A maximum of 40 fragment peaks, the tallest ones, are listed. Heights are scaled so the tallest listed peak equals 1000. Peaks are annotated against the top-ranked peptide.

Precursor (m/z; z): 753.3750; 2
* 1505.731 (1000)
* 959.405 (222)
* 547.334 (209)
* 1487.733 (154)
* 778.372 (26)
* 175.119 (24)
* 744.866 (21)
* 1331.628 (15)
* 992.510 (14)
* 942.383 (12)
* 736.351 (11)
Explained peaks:
175.119 y_1 +R
547.334 y_4 +PKF
959.405 b_8
1331.628 b_11 +PKF
942.383 b_8-NH3
744.866 precursor-NH3²⁺
1505.731 precursor
Top candidate: REVENSEDPKFR [possible]

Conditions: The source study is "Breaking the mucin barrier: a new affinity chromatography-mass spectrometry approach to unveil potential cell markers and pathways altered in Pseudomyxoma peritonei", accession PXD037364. The study covers Homo sapiens and Trypanosoma cruzi cruzi. Proteins were subjected to digestion with trypsin. Analysis was carried out on TripleTOF 6600.